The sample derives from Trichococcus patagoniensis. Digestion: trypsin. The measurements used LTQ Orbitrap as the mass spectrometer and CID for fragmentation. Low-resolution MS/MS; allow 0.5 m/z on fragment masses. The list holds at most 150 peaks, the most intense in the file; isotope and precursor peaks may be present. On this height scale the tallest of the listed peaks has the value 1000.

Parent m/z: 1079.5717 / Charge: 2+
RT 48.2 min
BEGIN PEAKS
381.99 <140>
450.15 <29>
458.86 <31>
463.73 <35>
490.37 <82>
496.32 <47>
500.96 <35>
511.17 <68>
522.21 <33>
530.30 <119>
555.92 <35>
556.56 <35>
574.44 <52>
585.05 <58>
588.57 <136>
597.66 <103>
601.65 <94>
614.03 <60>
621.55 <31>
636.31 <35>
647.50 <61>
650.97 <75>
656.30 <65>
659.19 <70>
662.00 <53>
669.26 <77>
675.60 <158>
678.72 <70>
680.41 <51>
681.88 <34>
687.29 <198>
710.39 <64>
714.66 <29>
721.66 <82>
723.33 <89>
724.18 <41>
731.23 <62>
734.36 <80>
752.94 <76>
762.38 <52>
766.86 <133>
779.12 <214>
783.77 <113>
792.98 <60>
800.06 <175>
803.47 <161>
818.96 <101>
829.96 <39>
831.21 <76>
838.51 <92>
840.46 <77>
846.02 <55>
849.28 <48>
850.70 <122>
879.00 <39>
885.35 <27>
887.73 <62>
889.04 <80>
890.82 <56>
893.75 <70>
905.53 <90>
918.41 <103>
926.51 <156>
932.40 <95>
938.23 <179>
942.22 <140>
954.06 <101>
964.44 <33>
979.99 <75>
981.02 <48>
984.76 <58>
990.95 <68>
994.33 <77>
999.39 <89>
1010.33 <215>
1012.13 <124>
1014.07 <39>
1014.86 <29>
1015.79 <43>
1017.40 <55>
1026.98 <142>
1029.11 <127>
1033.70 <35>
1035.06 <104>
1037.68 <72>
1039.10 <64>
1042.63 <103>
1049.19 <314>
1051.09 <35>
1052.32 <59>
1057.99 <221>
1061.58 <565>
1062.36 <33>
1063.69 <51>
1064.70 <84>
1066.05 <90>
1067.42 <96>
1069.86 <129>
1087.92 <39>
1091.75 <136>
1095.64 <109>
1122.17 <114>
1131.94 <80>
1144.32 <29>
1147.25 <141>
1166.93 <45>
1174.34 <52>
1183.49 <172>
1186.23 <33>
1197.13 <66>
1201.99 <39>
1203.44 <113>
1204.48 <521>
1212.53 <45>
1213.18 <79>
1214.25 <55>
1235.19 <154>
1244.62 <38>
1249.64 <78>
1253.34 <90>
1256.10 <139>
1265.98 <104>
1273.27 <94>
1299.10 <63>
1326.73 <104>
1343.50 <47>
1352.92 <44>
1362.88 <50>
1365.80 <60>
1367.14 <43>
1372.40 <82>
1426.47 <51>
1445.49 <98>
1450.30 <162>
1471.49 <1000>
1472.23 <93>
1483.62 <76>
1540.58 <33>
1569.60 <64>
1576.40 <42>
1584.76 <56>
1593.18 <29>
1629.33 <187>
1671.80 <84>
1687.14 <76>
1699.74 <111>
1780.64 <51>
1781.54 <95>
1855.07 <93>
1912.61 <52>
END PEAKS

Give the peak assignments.
588.57 (y5), 675.60 (y6), 905.53 (y8), 1091.75 (y10), 1204.48 (y11), 1471.49 (y14), 1699.74 (y16), 850.70 (y16++), 574.44 (b5), 687.29 (b6), 1671.80 (b16), 669.26 (b6-H2O), 926.51 (a9)

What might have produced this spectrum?
SEELDLPGILSVTESTQIAR (confidence 0.99)

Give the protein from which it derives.
Dihydroorotase (pyrC, A0A2T5IL28), residues 198 to 217.

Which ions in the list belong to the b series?
b5, b6 and b16.

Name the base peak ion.
The ion y14 accounts for m/z 1471.49: the last 14 residues (PGILSVTESTQIAR), charge 1+.

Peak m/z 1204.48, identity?
Ion: y11. m/z: 1204.48. Corresponds to the last 11 residues (LSVTESTQIAR), charge 1+.